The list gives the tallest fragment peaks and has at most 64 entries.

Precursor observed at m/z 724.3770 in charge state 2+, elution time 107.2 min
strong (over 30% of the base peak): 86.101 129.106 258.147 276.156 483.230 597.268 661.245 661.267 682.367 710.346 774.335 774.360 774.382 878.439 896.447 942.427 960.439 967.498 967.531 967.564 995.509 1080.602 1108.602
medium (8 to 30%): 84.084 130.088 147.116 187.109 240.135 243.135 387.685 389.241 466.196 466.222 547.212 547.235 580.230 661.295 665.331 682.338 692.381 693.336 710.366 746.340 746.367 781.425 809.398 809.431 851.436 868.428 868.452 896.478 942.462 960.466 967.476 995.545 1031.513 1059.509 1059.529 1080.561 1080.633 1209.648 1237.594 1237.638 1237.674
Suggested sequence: RM(+15.99)QDNLVSVIEK
How sure: 0.99
Modified residues: oxidation on M2; Mass error: -7.3 ppm; Explained intensity: 27%; Cleavages seen: 6 of 11; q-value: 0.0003
Labelled peaks:
ion	m/z
b4-CH4SO	483.230
y2-H2O	258.147
b5	661.267
y2	276.156
b6	774.360
b8-H2O	942.462
y1-NH3	130.088
precursor-CH4SO++	692.381
b9	1059.529
y3	389.241
a6	746.367
b4	547.235
b7-CH4SO	809.431
b6++	387.685
b6-CH4SO	710.366
b8	960.466

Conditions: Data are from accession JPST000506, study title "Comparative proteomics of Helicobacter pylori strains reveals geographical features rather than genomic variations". Conditions of this sample: organism: Helicobacter pylori. The enzyme used for digestion was trypsin.